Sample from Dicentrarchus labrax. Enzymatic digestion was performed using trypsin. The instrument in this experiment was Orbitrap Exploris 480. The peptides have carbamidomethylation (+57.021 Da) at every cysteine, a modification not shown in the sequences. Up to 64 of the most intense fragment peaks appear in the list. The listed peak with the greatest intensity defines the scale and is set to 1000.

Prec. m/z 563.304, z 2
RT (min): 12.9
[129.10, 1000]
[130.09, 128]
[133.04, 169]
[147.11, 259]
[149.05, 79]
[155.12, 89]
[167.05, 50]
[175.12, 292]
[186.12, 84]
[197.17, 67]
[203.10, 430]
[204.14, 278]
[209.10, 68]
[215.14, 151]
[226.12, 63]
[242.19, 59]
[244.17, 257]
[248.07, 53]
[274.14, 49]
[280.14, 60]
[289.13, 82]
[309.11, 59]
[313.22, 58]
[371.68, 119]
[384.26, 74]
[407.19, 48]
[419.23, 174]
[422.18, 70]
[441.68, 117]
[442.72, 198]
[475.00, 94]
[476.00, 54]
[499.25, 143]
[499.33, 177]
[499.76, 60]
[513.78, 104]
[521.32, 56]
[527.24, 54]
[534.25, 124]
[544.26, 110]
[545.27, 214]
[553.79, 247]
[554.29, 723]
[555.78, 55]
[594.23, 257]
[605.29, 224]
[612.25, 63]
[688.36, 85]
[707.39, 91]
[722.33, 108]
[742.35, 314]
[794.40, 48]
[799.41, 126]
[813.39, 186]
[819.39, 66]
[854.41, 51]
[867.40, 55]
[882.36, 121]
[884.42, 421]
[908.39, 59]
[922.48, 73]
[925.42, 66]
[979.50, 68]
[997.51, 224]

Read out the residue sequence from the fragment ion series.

The precursor has m/z 563.304 and charge 2+, which gives a neutral mass of 1124.593 Da.

y ladder (C-terminus first), start = water + proton (19.018):
y1 147.11: +128.09 = K
y2 204.14: +57.03 = G
y4 419.23: +215.09 = a gap (could be N + T, or Q + S, in either order)
y5 534.25: +115.02 = D
y6 605.29: +71.04 = A
y7 742.35: +137.06 = H
y8 813.39: +71.04 = A
y9 884.42: +71.03 = A
y10 997.51: +113.09 = L/I
From the final y ion to the whole peptide (MH+): 128.09 = K

b series, read from the N-terminus, starting from a proton (1.007):
b2 242.19: +241.18 = a gap (could be K + L/I, in either order)
b3 313.22: +71.03 = A
b4 384.26: +71.04 = A
b5 521.32: +137.06 = H
b ion 707.39: +186.07 = a gap (could be W, or A + D, or E + G, in either order)
b ion 794.40: +87.01 = S
b ion 979.50: +185.10 = a gap (could be A + N, or G + K, or G + Q, in either order)
From the last b ion to the whole peptide (MH+, less water): 128.09 = K

Given the precursor mass, the b ion at 794.40 and the y ion at 204.14 break bonds that are 128.07 apart: Q

The peptide in the match is KLAAHADSQGK, at 1124.594 Da by calculation. These steps cannot tell L from I.

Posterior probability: 0.99
Fragment ions: 129.10 -> y1-18, 130.09 -> y1-17, 147.11 -> y1, 186.12 -> y2-18, 204.14 -> y2, 209.10 -> internal AH, 242.19 -> b2, 280.14 -> internal AAH, 313.22 -> b3, 371.68 -> y7^2, 384.26 -> b4, 407.19 -> y8^2, 419.23 -> y4, 442.72 -> y9^2, 499.25 -> y10^2, 521.32 -> b5, 534.25 -> y5, 554.29 -> parent-18^2, 605.29 -> y6, 707.39 -> b7, 742.35 -> y7, 794.40 -> b8, 813.39 -> y8, 867.40 -> y9-17, 884.42 -> y9, 922.48 -> b9, 979.50 -> b10, 997.51 -> y10